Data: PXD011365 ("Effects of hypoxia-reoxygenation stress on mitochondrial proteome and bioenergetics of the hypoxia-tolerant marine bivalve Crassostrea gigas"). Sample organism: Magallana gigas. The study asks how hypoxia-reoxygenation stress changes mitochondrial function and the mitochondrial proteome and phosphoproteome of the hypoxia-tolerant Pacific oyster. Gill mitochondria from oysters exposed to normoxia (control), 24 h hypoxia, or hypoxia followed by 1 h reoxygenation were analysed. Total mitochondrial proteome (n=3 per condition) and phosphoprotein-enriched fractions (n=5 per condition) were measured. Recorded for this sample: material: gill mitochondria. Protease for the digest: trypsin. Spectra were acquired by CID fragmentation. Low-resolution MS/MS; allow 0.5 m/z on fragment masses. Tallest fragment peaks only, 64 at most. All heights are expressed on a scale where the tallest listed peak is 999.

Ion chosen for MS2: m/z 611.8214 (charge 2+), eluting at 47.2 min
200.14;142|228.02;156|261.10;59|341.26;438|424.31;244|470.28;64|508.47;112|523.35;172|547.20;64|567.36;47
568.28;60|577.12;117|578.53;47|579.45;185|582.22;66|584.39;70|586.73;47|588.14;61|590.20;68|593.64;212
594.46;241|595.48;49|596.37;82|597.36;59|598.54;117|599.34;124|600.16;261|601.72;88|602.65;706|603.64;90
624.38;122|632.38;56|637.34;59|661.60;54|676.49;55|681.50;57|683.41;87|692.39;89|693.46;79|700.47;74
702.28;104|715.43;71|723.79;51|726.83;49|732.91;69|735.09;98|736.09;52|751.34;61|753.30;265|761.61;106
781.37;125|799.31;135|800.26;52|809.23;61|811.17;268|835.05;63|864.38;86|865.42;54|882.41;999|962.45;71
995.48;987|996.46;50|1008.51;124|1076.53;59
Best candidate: NLIEETVYNK
Conf.: 99%
Calculated monoisotopic mass: 1221.6241 Da; Precursor error: +3.4 ppm; Intensity explained: 58%; Bond coverage: 8 of 9; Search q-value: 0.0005; Precursor neutral mass: 1221.628 Da
Explained peaks:
ion	m/z
a2	200.14
b2	228.02
y2	261.10
b3	341.26
y3	424.31
b4	470.28
y4	523.35
b5-NH3	582.22
b5	599.34
precursor-H2O 2+	602.65
y5	624.38
b6-NH3	683.41
b6	700.47
y6	753.30
b7-H2O	781.37
b7	799.31
b7 isotope	800.26
y7-H2O	864.38
y7	882.41
b8	962.45
y8	995.48
y8 isotope	996.46
b9	1076.53